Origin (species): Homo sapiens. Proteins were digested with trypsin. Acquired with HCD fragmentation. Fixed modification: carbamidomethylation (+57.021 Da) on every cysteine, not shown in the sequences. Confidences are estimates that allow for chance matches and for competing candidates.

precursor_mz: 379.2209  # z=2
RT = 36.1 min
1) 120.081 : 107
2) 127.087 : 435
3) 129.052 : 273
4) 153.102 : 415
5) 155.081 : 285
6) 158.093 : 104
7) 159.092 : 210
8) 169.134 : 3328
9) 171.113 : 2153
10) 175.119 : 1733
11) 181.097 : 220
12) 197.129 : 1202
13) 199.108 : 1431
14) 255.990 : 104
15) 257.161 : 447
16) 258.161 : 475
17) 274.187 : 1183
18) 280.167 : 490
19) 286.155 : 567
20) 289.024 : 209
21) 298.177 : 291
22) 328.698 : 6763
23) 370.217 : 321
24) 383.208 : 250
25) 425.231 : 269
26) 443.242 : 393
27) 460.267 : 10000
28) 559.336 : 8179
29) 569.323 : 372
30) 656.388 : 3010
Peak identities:
mz,ion
175.119,y1 +R
274.187,y2 +V
460.267,y3 +W
559.336,y4 +V
656.388,y5 +P
328.698,y5^2+
199.108,b2 +TP
298.177,b3 +V
158.093,y1-NH3
257.161,y2-NH3
443.242,y3-NH3
181.097,b2-H2O
171.113,a2
370.217,parent-H2O^2+
169.134,PV-CO internal
197.129,PV internal
258.161,VW-CO internal
286.155,VW internal
383.208,PVW internal
159.092,imm(W)
Candidate peptides:
  TPVWVR: 99%
Modified residues: none
Monoisotopic mass: 756.4283 Da
Intensity explained: 93%
Backbone bonds with an ion: 5 of 5
From protein: Putative RNA polymerase II subunit B1 CTD phosphatase RPAP2 (RPAP2, Q8IXW5)
Residues: 154-159